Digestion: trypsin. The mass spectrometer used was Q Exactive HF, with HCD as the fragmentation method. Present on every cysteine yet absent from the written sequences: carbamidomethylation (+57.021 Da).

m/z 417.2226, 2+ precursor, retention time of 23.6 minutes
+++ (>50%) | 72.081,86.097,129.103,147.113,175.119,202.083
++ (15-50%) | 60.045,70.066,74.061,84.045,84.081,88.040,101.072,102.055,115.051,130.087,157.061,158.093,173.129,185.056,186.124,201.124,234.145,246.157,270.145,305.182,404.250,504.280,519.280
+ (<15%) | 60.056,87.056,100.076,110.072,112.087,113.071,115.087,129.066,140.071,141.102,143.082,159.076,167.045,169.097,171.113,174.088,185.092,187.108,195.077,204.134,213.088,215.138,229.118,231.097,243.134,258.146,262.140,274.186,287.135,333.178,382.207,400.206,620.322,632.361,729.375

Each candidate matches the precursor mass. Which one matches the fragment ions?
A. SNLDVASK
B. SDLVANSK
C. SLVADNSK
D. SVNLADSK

Candidate A. b and y ions with a match: 7 for A, 2 for B, 3 for C and 3 for D.

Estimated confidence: very high
Annotated peaks: 72.081 -> V immonium, 86.097 -> L/I immonium, 147.113 -> y1, 202.083 -> b2, 129.103 -> y1-H2O, 234.145 -> y2, 60.045 -> a1, 84.081 -> K-NH3 immonium, 404.250 -> y4, 305.182 -> y3, 130.087 -> y1-NH3, 88.040 -> D immonium, 519.280 -> y5, 185.056 -> b2-NH3, 87.056 -> N immonium, 632.361 -> y6, 174.088 -> a2, 258.146 -> VAS internal, 729.375 -> y7-NH3